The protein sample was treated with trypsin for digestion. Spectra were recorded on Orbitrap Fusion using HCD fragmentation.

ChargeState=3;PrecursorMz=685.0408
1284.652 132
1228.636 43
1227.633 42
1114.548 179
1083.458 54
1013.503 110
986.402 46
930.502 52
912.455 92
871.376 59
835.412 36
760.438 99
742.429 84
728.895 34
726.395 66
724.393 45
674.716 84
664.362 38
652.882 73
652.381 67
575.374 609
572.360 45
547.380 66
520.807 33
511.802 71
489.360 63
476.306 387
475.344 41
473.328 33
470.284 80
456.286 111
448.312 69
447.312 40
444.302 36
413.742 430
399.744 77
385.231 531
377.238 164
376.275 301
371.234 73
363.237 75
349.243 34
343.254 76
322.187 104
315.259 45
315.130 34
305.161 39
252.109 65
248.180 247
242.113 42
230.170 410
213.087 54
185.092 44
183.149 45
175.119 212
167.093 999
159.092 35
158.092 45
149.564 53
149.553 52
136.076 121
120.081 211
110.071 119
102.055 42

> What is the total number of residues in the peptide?
Residue count: 15.

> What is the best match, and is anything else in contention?
#1 (tmt)-FVVH(cam)GLTTGEQYIFR [very likely]

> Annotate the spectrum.
102.055 is imm E | 110.071 is imm H | 120.081 is imm F | 136.076 is imm Y | 158.092 is y1-NH3 | 175.119 is y1 | 230.170 is intact tag | 252.109 is internal-H(cam)G | 305.161 is y2-NH3 | 315.130 is internal-GEQ | 322.187 is y2 | 349.243 is a1 | 377.238 is b1 | 385.231 is b4++ | 413.742 is b5++ | 448.312 is a2 | 470.284 is b6++ | 476.306 is b2 | 511.802 is b7-H2O++ | 520.807 is b7++ | 547.380 is a3 | 575.374 is b3 | 664.362 is b10++ | 726.395 is y5 | 912.455 is y7 | 1013.503 is y8 | 1114.548 is y9 | 1227.633 is y10 | 1228.636 is y10 iso1 | 1284.652 is y11

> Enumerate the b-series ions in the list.
b1, b2, b3, b4, b5, b6, b7 and b10.